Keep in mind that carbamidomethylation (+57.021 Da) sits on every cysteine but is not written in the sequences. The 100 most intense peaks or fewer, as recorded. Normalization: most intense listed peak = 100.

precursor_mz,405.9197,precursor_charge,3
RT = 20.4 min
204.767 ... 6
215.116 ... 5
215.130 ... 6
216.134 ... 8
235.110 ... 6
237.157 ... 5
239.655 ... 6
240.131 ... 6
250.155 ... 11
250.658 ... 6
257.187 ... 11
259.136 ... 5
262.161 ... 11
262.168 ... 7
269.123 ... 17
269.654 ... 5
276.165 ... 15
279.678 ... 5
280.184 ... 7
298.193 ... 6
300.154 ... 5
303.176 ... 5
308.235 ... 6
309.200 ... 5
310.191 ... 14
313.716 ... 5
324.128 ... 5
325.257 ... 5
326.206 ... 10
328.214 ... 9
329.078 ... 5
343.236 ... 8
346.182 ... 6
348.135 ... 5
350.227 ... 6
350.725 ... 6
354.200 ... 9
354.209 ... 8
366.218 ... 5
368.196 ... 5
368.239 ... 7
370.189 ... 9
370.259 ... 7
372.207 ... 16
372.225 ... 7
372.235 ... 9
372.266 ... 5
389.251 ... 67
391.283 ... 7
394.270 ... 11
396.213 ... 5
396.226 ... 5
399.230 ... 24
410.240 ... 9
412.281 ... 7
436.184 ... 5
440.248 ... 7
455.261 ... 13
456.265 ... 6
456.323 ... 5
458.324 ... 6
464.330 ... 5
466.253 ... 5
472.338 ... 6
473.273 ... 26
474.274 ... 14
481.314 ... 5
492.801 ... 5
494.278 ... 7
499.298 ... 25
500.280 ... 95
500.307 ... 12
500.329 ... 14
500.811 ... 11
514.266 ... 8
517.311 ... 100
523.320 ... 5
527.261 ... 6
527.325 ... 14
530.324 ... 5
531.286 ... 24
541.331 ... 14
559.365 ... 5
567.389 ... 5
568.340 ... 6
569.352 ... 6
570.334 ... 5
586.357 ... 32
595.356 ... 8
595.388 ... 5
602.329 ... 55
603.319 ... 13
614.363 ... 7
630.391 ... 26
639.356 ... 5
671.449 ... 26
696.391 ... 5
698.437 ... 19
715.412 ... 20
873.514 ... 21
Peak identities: 276.165 = y2 +TR, 389.251 = y3 +L, 517.311 = y4 +Q, 630.391 = y5 +L, 216.134 = b2 +SK, 473.273 = b4 +KE, 586.357 = b5 +L, 350.227 = b6++ +L, 259.136 = y2-NH3, 372.225 = y3-NH3, 499.298 = y4-H2O, 500.280 = y4-NH3, 250.155 = y4-H2O++, 455.261 = b4-H2O, 568.340 = b5-H2O, 250.658 = y4-H2O++ M+1, 350.725 = b6++ M+1, 456.265 = b4-H2O M+1, 474.274 = b4 M+1
Rank 1: SKKELLQLTR
Assignment confidence: 99%
Molecular formula: C53H98N16O16 | Calculated mass: 1214.7347 Da | Matched intensity: 40% | Precursor neutral mass: 1214.737 Da | Order not fixed by the main ion series: S1-K2, K3-E4, T9-R10

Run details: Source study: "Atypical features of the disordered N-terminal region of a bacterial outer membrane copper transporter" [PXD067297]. Sample origin: Caulobacter vibrioides NA1000. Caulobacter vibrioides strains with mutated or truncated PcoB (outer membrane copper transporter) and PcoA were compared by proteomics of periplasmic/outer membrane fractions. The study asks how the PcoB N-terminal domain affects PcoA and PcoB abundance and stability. Recorded for this sample: strain: NA1000; medium: PYE. The peptides result from digestion with trypsin. Spectra from timsTOF Pro.